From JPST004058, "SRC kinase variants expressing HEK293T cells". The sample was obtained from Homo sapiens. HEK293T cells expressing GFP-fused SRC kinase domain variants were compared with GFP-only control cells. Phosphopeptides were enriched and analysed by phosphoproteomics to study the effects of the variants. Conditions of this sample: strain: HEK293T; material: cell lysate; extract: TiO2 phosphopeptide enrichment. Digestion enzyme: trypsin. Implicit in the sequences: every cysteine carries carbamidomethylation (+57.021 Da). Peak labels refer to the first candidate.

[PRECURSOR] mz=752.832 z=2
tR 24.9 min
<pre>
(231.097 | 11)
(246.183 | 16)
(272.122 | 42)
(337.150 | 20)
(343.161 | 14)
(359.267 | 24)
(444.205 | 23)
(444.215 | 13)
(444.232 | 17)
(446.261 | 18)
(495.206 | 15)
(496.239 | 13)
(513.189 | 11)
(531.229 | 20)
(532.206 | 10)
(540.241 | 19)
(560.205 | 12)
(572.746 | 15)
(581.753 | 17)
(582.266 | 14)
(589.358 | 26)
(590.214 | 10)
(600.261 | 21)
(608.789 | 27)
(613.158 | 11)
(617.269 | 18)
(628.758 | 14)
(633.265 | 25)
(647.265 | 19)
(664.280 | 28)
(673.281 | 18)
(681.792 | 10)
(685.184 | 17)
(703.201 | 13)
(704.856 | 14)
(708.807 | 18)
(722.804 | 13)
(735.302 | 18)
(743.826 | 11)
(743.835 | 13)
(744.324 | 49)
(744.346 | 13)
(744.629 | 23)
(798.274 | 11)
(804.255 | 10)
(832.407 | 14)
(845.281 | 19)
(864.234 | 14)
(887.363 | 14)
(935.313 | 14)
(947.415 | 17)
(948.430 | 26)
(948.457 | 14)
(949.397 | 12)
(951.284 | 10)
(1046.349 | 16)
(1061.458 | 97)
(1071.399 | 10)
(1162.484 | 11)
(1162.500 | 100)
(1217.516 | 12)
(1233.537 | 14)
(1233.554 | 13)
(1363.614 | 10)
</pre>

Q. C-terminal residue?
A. Lysine (K)

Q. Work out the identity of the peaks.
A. 246.183 -> y2 +VK, 359.267 -> y3 +L, 589.358 -> y5 +ET, 947.415 -> y7 +DY(ph), 1061.458 -> y8 +N, 531.229 -> y8 2+, 1162.500 -> y9 +T, 581.753 -> y9 2+, 1233.537 -> y10 +A, 617.269 -> y10 2+, 681.792 -> y11 2+ +E, 272.122 -> b3 +AAE, 343.161 -> b4 +A, 444.205 -> b5 +T, 673.281 -> b7 +ND, 572.746 -> y9-H2O 2+, 708.807 -> y12-NH3 2+, 540.241 -> b6-H2O, 743.826 -> p-H2O 2+, 744.324 -> p-NH3 2+, 231.097 -> internal ET

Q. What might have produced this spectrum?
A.
- AAEATNDY(ph)ETLVK (99%)

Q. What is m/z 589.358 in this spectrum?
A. Ion y5 is the peak at m/z 589.358: the last 5 residues (ETLVK), charge 1+.

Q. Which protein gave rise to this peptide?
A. DNA excision repair protein ERCC-6-like (ERCC6L, Q2NKX8), residues 1193 to 1205.